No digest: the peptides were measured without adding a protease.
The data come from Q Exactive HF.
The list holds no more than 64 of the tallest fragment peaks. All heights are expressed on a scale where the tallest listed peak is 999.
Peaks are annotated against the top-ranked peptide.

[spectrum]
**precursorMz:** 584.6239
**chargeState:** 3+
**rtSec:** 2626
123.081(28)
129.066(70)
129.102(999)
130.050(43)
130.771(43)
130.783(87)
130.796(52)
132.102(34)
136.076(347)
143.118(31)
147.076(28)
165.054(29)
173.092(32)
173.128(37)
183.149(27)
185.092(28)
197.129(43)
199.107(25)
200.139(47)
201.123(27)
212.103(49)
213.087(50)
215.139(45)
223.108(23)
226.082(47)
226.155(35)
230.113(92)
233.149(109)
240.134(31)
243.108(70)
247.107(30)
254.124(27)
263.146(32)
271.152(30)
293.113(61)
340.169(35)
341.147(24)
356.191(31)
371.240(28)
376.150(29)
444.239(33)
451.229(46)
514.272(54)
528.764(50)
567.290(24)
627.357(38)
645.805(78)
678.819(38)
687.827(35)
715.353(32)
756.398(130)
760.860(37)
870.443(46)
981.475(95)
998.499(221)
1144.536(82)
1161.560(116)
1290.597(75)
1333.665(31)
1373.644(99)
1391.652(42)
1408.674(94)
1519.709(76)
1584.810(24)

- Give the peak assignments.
  233.149	y2+ +IT
271.152	b2+ +NR
514.272	b4+ +KD
627.357	b5+ +I
756.398	b6+ +E
870.443	b7+ +N
998.499	b8+ +Q
1161.560	b9+ +Y
1290.597	b10+ +E
645.805	b10++
1391.652	b11+ +T
1519.709	b12+ +Q
215.139	y2-H2O+
444.239	y4-H2O+
254.124	b2-NH3+
981.475	b8-NH3+
1144.536	b9-NH3+
1373.644	b11-H2O+
136.076	immonium Y

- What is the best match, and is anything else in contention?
  NRKDIENQYETQIT
Posterior probability: 99%
Other contenders: nothing close